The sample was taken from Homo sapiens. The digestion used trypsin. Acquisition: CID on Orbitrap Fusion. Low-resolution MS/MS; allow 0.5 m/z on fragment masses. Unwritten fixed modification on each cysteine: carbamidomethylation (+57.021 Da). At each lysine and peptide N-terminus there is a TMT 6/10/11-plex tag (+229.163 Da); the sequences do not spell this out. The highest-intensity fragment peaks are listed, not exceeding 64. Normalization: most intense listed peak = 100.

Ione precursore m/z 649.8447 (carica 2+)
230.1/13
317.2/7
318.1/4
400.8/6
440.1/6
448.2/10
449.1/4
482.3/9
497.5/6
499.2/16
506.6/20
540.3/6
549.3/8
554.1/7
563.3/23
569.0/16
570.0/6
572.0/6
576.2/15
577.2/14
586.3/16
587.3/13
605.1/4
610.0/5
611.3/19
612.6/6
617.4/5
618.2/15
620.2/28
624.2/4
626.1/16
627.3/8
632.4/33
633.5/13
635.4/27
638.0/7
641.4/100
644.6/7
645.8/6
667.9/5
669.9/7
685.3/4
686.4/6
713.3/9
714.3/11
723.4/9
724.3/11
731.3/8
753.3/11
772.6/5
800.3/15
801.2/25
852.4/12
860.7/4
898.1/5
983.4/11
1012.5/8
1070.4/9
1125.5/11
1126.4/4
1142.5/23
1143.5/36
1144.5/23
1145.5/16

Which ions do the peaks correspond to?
{"317.2": "b1", "448.2": "b2", "499.2": "y4", "576.2": "b3", "586.3": "y5", "685.3": "a4", "713.3": "b4", "723.4": "y6", "800.3": "b5", "983.4": "a7"}

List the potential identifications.
  SMQHSPNLR [0.99]

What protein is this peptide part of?
Nebulette (NEBL, O76041), residues 949 to 957.

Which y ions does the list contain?
y4, y5 and y6.

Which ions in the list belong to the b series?
b1, b2, b3, b4 and b5.